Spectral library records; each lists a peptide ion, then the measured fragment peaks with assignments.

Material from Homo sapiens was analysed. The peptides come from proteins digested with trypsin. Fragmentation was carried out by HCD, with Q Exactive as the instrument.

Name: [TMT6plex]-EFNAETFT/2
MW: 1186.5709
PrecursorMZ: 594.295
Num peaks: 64
101.072 3
102.055 14 y1-H2O
103.055 5
110.072 9
120.066 3 y1
120.081 100 imm(F)
133.043 3
136.076 13
141.066 2
158.093 2
159.092 2
167.082 2
175.119 10
191.118 4
195.077 3
208.097 14
213.087 5
215.086 2
218.648 3
221.129 9
230.171 18 whole tag
232.646 2
249.124 7 y2-H2O
255.146 2
256.150 7
267.135 4 y2
281.113 4
288.203 2
290.159 4
331.219 5 a1
359.208 12
376.277 17
458.291 2
463.310 5
477.326 2
478.283 2 a2
488.259 3
489.364 2
506.281 11 b2
550.341 13
579.311 2
587.330 3
592.331 5 a3
601.341 2
606.368 2
620.326 32 b3
644.364 2
660.304 2
663.364 10 a4
674.342 2 b4-NH3
691.362 23 b4
721.391 3
773.425 2
778.392 3
792.410 7 a5
818.449 2
820.405 20 b5
829.447 6
877.435 3
893.463 3 a6
903.444 12 b6-H2O
921.453 5 b6
1029.558 2
1030.558 4
Match confidence: very strong

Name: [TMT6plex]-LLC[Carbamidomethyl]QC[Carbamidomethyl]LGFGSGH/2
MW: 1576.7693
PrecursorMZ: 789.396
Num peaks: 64
101.071 5 imm(Q)
110.072 100 imm(H)
120.081 36 imm(F)
133.043 7 imm(C(cam))
136.076 19
156.077 96 y1
159.092 6
167.093 8
173.150 5
175.119 9
188.160 7
195.089 10 y2-H2O
213.099 37 y2
230.171 92 whole tag
248.181 63
300.131 13 y3
301.244 4
315.260 13 a1
329.240 8
343.255 27 b1
357.152 20 y4
367.231 4
376.276 28
393.733 5
407.229 6
407.730 8
416.273 5
428.729 8
447.314 9
452.736 5
456.339 24 b2
459.278 5
473.327 8
504.220 8 y5
560.397 4
561.244 12 y6
588.372 6 a3
594.348 5
616.371 18 b3
622.342 20
631.325 8
633.400 6
649.398 5
677.397 11
686.487 7
716.436 7 a4
744.429 20 b4
756.887 6
813.451 10
876.463 19 a5
904.461 28 b5
908.559 5
989.552 8 a6
1017.547 14 b6
1074.565 24 b7
1193.641 7 a8
1194.629 5
1221.637 7 b8
1278.660 7 b9
1365.678 4 b10
1419.817 5
1420.781 5
1422.733 6
1423.716 5
Match confidence: very strong

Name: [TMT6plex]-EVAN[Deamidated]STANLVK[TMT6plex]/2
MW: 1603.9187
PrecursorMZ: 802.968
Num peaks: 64
110.072 5
173.150 7
175.119 7
175.157 6
176.160 8
186.154 5
188.160 8
229.169 4
230.171 100 whole tag
248.183 5
301.246 5
315.263 4
329.241 6
331.219 21 a1
343.258 6
345.226 8
359.213 58 b1
376.277 72 y1
430.288 16 a2
458.282 40 b2
473.330 13
475.345 24 y2
489.360 7
491.308 4
501.327 6 a3
529.320 33 b3
547.331 16
552.790 6
553.294 7
572.363 5
588.429 13 y3
643.345 4
644.346 92 b4
672.413 6
702.476 12 y4
707.359 6
731.375 16 b5
770.943 7
771.915 17
772.427 6
773.510 7 y5
793.963 12 prec-H2O²⁺
794.458 17 prec-NH3²⁺
806.482 9
832.426 6 b6
874.564 7 y6
903.460 10 b7
921.457 4
961.590 59 y7
1017.509 19 b8
1076.618 21 y8
1102.600 5 a9
1130.593 14 b9
1134.525 9
1147.655 14 y9
1148.677 7
1229.659 12 b10
1246.717 9 y10
1247.703 5
1375.733 4
1429.758 4
1430.758 7
1446.794 14
1447.801 26
Match confidence: very strong